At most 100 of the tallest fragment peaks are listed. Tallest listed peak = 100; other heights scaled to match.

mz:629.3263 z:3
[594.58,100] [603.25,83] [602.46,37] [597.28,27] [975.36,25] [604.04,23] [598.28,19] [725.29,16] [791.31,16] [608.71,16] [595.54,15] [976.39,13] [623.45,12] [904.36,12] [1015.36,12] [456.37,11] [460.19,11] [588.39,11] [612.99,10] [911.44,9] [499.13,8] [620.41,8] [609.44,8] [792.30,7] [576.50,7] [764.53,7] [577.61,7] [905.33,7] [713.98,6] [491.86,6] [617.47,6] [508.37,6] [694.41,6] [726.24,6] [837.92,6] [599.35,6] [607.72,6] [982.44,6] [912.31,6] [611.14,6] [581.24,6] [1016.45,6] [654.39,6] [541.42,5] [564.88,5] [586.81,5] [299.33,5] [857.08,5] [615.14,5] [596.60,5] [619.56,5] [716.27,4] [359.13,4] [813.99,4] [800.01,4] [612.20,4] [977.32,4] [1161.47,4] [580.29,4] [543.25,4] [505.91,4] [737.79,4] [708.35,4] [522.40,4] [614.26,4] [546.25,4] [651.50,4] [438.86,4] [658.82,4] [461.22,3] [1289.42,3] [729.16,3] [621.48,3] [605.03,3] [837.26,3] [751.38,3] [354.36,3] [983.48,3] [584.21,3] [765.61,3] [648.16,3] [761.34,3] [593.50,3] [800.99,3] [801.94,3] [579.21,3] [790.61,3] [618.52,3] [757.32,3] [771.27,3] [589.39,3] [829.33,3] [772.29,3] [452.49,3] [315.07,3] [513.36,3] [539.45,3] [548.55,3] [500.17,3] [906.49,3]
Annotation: [(359.13, "y3 +ALR"), (460.19, "y4 +T"), (597.28, "y5 +H"), (725.29, "y6 +Q"), (911.44, "y7 +W"), (456.37, "y7²⁺"), (982.44, "y8 +A"), (499.13, "b4"), (791.31, "b6 +EY"), (904.36, "b7 +L"), (975.36, "b8 +A"), (1161.47, "b9 +W"), (579.21, "y5-H2O"), (623.45, "precursor-H2O³⁺"), (461.22, "y4 M+1"), (500.17, "b4 M+1"), (726.24, "y6 M+1"), (905.33, "b7 M+1"), (912.31, "y7 M+1"), (976.39, "b8 M+1"), (983.48, "y8 M+1")]
Suggested sequence: [+57.0215]-ARVDEYLAWQHTALR
Probability correct: 0.55
Not ruled out: ARVD[+57.0215]EYLAWQHTALR (prob. 0.10)
Too few site-determining ions to place the modification firmly.
Measured neutral mass: 1884.957 Da

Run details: Protease used: trypsin. Acquired with CID fragmentation. Low-resolution MS/MS; allow 0.5 m/z on fragment masses.